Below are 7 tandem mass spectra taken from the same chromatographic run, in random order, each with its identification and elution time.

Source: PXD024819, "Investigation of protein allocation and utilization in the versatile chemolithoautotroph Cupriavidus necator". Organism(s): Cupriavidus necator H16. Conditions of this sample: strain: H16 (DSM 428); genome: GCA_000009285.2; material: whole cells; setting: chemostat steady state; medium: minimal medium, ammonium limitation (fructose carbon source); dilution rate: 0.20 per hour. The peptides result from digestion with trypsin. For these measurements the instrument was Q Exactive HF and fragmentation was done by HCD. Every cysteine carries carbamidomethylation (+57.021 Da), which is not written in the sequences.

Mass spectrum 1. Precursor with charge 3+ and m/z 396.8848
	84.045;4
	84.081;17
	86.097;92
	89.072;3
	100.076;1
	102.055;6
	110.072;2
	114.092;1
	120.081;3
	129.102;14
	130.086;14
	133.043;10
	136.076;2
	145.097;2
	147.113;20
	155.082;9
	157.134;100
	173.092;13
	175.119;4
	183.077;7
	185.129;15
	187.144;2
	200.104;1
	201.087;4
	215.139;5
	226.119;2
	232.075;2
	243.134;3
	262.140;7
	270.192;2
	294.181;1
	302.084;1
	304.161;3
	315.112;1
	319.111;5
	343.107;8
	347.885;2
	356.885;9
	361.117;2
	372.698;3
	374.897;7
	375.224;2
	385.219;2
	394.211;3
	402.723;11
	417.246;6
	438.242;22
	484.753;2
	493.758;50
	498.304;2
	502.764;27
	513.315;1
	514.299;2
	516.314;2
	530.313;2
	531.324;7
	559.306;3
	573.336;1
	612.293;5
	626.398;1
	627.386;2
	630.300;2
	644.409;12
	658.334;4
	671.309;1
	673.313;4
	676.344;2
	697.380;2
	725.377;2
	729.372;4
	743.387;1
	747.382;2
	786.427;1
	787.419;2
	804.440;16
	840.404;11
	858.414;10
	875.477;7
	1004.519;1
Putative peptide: AIEACLRLDK
Confidence: 99%
Lower-ranked matches: none in contention
Peak annotations:
- E-H2O immonium, 84.045
- K-NH3 immonium, 84.081
- L/I immonium, 86.097
- E immonium, 102.055
- y1-H2O, 129.102
- y1-NH3, 130.086
- C(cam) immonium, 133.043
- y1, 147.113
- a2, 157.134
- internal EA-CO, 173.092
- internal EA-H2O, 183.077
- b2, 185.129
- internal EA, 201.087
- internal IE-CO, 215.139
- internal AC, 232.075
- internal IE, 243.134
- y2, 262.140
- internal LR, 270.192
- internal EAC-H2O, 343.107
- internal EAC, 361.117
- y3, 375.224
- internal RLD, 385.219
- y6-NH3(2+), 394.211
- y6(2+), 402.723
- y7(2+), 438.242
- y8-H2O(2+), 493.758
- internal LRLD, 498.304
- y8(2+), 502.764
- y4-H2O, 513.315
- y4-NH3, 514.299
- y4, 531.324
- y9(2+), 559.306
- y5-H2O, 626.398
- y5-NH3, 627.386
- y5, 644.409
- y6-H2O, 786.427
- y6-NH3, 787.419
- y6, 804.440
- y7, 875.477
- y8, 1004.519
Eluted at 30.2 min

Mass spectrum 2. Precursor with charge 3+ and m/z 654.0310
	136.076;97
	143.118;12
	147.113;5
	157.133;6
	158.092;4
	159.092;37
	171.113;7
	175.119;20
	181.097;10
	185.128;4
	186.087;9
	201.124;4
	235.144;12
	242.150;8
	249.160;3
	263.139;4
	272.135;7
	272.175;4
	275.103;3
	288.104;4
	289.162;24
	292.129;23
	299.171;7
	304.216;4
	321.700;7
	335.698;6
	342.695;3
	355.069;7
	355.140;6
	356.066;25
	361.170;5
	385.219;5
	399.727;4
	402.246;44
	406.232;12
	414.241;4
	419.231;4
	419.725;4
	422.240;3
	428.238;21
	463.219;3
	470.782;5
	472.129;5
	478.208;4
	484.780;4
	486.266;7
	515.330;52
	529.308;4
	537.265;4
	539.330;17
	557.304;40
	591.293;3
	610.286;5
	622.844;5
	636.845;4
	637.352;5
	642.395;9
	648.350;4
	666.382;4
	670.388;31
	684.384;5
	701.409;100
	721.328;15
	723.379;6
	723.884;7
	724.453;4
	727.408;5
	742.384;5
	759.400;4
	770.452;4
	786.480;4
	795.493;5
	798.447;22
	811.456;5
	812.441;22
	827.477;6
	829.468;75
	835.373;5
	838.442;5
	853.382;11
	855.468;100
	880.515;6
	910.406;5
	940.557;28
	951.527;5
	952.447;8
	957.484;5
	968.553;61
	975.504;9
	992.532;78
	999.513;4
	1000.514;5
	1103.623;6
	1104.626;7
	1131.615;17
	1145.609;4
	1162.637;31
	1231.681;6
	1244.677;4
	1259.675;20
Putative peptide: SRELALQGLYQWLLNR
Confidence: 99%
Lower-ranked matches: none in contention
Peak annotations:
- Y immonium, 136.076
- internal GL-CO, 143.118
- internal LA-CO, 157.133
- y1-NH3, 158.092
- W immonium, 159.092
- internal GL, 171.113
- y1, 175.119
- internal LA, 185.128
- internal QG, 186.087
- internal LQ, 242.150
- y2-NH3, 272.135
- y2, 289.162
- internal YQ, 292.129
- internal LQG, 299.171
- b6(2+), 335.698
- y5-NH3(2+), 342.695
- y3-NH3, 385.219
- b7(2+), 399.727
- y3, 402.246
- b8-H2O(2+), 419.231
- b8-NH3(2+), 419.725
- b8(2+), 428.238
- internal YQW, 478.208
- b9(2+), 484.780
- b4, 486.266
- y4, 515.330
- a5, 529.308
- b5, 557.304
- internal LYQW, 591.293
- a6, 642.395
- precursor-NH3(3+), 648.350
- b6, 670.388
- y5-NH3, 684.384
- y5, 701.409
- b12(2+), 723.379
- b12(2+) iso1, 723.884
- a7, 770.452
- b7, 798.447
- y6-NH3, 812.441
- a8, 827.477
- y6, 829.468
- b8-NH3, 838.442
- b8, 855.468
- a9, 940.557
- b9-NH3, 951.527
- b9, 968.553
- y7-NH3, 975.504
- y7, 992.532
- a10, 1103.623
- a10 iso1, 1104.626
- b10, 1131.615
- y9-NH3, 1145.609
- y9, 1162.637
- a11, 1231.681
- b11, 1259.675
Eluted at 62.1 min

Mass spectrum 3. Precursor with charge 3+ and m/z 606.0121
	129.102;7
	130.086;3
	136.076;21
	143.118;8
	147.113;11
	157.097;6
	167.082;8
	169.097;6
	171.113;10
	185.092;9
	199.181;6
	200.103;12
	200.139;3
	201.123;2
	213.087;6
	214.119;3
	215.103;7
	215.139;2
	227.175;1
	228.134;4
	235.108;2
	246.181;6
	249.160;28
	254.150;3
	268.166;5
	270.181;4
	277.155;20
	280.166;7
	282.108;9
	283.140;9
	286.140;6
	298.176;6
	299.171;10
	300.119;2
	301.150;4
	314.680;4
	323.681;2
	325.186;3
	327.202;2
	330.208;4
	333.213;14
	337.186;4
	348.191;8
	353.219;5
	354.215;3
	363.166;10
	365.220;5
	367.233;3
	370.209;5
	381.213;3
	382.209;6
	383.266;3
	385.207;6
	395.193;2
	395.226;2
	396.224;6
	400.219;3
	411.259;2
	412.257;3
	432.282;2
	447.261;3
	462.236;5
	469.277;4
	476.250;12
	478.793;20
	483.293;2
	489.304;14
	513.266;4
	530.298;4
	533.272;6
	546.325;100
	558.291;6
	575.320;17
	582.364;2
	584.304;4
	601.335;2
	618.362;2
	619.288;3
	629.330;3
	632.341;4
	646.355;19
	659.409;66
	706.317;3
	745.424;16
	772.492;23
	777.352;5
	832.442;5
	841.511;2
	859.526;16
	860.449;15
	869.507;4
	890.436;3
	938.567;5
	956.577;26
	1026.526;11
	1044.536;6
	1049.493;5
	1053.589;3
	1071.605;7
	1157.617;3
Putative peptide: LYAQVAVDPSLIGGVSVK
Confidence: 99%
Lower-ranked matches: none in contention
Peak annotations:
- y1-H2O, 129.102
- y1-NH3, 130.086
- Y immonium, 136.076
- internal VA-CO, 143.118
- y1, 147.113
- internal GV, 157.097
- internal PS-H2O, 167.082
- internal VA, 171.113
- internal PS, 185.092
- internal LI-CO, 199.181
- internal AQ, 200.103
- internal QV-CO, 200.139
- internal SL, 201.123
- internal DP, 213.087
- internal GGV, 214.119
- internal VD, 215.103
- internal LI, 227.175
- internal QV, 228.134
- internal YA, 235.108
- y2, 246.181
- a2, 249.160
- internal VAV, 270.181
- b2, 277.155
- internal PSL-H2O, 280.166
- internal DPS-H2O, 282.108
- internal AVD, 286.140
- internal PSL, 298.176
- internal AQV, 299.171
- internal DPS, 300.119
- internal GGVS, 301.150
- internal IGGV, 327.202
- y7(2+), 330.208
- y3, 333.213
- b3, 348.191
- internal YAQ, 363.166
- internal AQVA, 370.209
- internal VAVD, 385.207
- internal PSLI, 411.259
- y4, 432.282
- internal YAQV, 462.236
- b4, 476.250
- y10(2+), 478.793
- y5, 489.304
- y6, 546.325
- b5-NH3, 558.291
- b5, 575.320
- a6, 618.362
- b6-NH3, 629.330
- b6, 646.355
- y7, 659.409
- b7, 745.424
- y8, 772.492
- y9-H2O, 841.511
- y9, 859.526
- b8, 860.449
- y10-H2O, 938.567
- y10, 956.577
- b10-H2O, 1026.526
- b10, 1044.536
- y11-H2O, 1053.589
- y11, 1071.605
- b11, 1157.617
Eluted at 53.2 min

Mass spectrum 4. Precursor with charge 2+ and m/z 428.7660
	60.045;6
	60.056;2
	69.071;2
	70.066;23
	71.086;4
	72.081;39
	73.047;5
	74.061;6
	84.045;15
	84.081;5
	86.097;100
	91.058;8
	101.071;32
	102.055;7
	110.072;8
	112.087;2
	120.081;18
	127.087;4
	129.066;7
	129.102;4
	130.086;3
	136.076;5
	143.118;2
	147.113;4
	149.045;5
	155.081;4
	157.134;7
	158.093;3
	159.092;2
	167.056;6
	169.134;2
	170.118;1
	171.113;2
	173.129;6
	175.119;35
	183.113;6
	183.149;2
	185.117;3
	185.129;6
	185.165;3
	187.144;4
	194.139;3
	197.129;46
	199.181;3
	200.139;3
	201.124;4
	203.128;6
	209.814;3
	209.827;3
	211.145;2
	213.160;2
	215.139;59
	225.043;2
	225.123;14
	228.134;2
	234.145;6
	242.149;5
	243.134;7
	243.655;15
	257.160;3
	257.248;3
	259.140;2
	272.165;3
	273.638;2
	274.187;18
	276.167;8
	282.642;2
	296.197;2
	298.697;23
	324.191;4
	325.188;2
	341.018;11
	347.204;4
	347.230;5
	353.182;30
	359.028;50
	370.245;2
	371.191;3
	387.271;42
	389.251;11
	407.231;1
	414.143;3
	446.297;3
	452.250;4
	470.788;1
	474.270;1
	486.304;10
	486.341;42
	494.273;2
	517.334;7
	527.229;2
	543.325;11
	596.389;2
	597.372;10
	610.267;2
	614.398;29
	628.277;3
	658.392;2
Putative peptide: EIQVLVR
Confidence: 95%
Lower-ranked matches: none in contention
Peak annotations:
- V immonium, 72.081
- E-H2O immonium, 84.045
- L/I immonium, 86.097
- Q immonium, 101.071
- a1, 102.055
- R-NH3 immonium, 112.087
- y1-NH3, 158.093
- y1, 175.119
- internal VL-CO, 185.165
- internal QV-CO, 200.139
- internal VL, 213.160
- a2, 215.139
- b2-H2O, 225.123
- internal QV, 228.134
- internal IQ, 242.149
- b2, 243.134
- y2-NH3, 257.160
- y2, 274.187
- b3-H2O, 353.182
- y3-NH3, 370.245
- b3, 371.191
- y3, 387.271
- b4-H2O, 452.250
- y4, 486.341
- y5-NH3, 597.372
- y5, 614.398
Eluted at 34.3 min

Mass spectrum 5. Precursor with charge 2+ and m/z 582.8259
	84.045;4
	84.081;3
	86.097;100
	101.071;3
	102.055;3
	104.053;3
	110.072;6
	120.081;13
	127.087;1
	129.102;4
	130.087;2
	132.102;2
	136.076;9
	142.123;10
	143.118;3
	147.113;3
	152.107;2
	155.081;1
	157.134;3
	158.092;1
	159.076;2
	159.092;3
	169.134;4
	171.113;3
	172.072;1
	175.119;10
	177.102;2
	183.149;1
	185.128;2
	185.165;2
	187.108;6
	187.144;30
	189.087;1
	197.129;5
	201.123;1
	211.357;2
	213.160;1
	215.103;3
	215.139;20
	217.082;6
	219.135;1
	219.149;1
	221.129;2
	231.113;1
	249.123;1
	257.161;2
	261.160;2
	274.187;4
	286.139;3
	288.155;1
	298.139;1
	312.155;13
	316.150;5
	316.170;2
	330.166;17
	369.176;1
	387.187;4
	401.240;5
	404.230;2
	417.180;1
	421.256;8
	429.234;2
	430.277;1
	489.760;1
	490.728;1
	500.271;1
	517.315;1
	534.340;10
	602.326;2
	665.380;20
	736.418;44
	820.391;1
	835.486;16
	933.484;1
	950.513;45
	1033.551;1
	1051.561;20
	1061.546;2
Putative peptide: ITDVAMLFVR
Confidence: 99%
Lower-ranked matches: none in contention
Peak annotations:
- L/I immonium, 86.097
- M immonium, 104.053
- F immonium, 120.081
- internal VA-CO, 143.118
- y1-NH3, 158.092
- internal VA, 171.113
- y1, 175.119
- internal DV-CO, 187.108
- a2, 187.144
- internal TD-CO, 189.087
- b2-H2O, 197.129
- internal DV, 215.103
- b2, 215.139
- internal TD, 217.082
- y2-NH3, 257.161
- internal LF, 261.160
- y2, 274.187
- internal DVA, 286.139
- internal TDV-H2O, 298.139
- b3-H2O, 312.155
- internal TDV, 316.150
- internal AML, 316.170
- b3, 330.166
- internal TDVA, 387.187
- a4, 401.240
- y3-NH3, 404.230
- internal DVAM, 417.180
- y3, 421.256
- b4, 429.234
- b5, 500.271
- y4-NH3, 517.315
- y4, 534.340
- y5, 665.380
- y6, 736.418
- y7, 835.486
- y8-NH3, 933.484
- y8, 950.513
- y9-H2O, 1033.551
- y9, 1051.561
Eluted at 55.3 min

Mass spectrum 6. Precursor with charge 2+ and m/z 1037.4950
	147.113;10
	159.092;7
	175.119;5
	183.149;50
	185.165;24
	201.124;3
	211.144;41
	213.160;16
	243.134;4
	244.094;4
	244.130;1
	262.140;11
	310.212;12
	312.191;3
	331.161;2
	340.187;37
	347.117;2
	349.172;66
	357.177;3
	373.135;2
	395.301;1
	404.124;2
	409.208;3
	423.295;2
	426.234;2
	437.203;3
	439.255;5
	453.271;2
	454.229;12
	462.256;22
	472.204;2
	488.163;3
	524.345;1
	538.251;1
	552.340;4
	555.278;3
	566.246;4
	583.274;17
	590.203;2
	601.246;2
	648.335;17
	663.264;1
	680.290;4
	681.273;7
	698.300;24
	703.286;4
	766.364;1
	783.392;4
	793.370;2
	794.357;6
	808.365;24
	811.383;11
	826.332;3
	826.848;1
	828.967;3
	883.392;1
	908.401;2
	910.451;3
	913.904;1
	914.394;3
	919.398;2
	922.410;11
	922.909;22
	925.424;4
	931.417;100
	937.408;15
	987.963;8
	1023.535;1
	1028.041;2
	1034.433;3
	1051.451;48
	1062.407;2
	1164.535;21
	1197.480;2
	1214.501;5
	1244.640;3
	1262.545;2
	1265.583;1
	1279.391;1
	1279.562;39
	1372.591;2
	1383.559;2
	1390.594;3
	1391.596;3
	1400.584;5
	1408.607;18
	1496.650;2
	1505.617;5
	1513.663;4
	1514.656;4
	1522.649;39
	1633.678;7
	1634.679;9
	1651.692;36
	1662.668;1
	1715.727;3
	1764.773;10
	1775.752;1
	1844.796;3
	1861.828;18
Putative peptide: VLPLENEDINECWISDK
Confidence: 99%
Lower-ranked matches: none in contention
Peak annotations:
- y1, 147.113
- W immonium, 159.092
- internal LP-CO, 183.149
- a2, 185.165
- internal IS, 201.124
- internal LP, 211.144
- b2, 213.160
- internal LE, 243.134
- internal EN, 244.094
- y2-H2O, 244.130
- y2, 262.140
- b3, 310.212
- y3-H2O, 331.161
- internal PLE, 340.187
- internal CW, 347.117
- y3, 349.172
- internal LEN, 357.177
- internal ENE, 373.135
- a4, 395.301
- internal NEC, 404.124
- b4, 423.295
- internal LPLE, 453.271
- internal PLEN, 454.229
- y4, 462.256
- internal NEDI, 472.204
- internal ENED, 488.163
- a5, 524.345
- b5, 552.340
- internal PLENE, 583.274
- internal NECW, 590.203
- y5, 648.335
- internal PLENED, 698.300
- y6, 808.365
- b8, 910.451
- y7-H2O, 919.398
- y15-H2O(2+), 922.410
- y15-NH3(2+), 922.909
- y15(2+), 931.417
- y7, 937.408
- y16(2+), 987.963
- b9, 1023.535
- y8-NH3, 1034.433
- y8, 1051.451
- y9, 1164.535
- y10-NH3, 1262.545
- y10, 1279.562
- y11-H2O, 1390.594
- y11-H2O iso1, 1391.596
- y11, 1408.607
- y12-NH3, 1505.617
- y12, 1522.649
- y13-H2O, 1633.678
- y13-H2O iso1, 1634.679
- y13, 1651.692
- y14, 1764.773
- y15-NH3, 1844.796
- y15, 1861.828
Eluted at 51.9 min

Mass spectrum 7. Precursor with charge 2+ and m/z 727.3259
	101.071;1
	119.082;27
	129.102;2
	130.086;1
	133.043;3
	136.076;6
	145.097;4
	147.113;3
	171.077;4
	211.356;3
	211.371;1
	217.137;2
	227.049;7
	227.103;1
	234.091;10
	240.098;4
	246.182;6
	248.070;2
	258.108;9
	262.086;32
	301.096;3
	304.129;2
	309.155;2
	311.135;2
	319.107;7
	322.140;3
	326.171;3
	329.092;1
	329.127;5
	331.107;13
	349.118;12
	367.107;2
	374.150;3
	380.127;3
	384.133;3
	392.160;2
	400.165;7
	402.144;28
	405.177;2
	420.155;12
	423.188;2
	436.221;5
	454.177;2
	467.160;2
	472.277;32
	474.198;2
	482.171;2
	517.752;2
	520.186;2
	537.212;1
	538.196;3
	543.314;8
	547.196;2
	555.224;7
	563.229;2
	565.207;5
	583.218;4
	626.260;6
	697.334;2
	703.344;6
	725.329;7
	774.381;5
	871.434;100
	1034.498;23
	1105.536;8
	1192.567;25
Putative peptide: TCSAYPACAPEVK
Confidence: 99%
Lower-ranked matches: none in contention
Peak annotations:
- y1-H2O, 129.102
- y1-NH3, 130.086
- C(cam) immonium, 133.043
- Y immonium, 136.076
- y1, 147.113
- internal PE, 227.103
- a2, 234.091
- y2, 246.182
- internal CS, 248.070
- b2, 262.086
- internal CSA-H2O, 301.096
- internal SAY-H2O, 304.129
- internal CSA, 319.107
- internal SAY, 322.140
- internal PEV, 326.171
- internal PAC, 329.127
- b3-H2O, 331.107
- b3, 349.118
- a4, 392.160
- internal PACA, 400.165
- b4-H2O, 402.144
- b4, 420.155
- y8(2+), 436.221
- y4, 472.277
- internal CSAY, 482.171
- y9(2+), 517.752
- y5, 543.314
- a5, 555.224
- b5-H2O, 565.207
- b5, 583.218
- internal PACAPE, 626.260
- y6, 703.344
- y7, 774.381
- y8, 871.434
- y9, 1034.498
- y10, 1105.536
- y11, 1192.567
Eluted at 27.2 min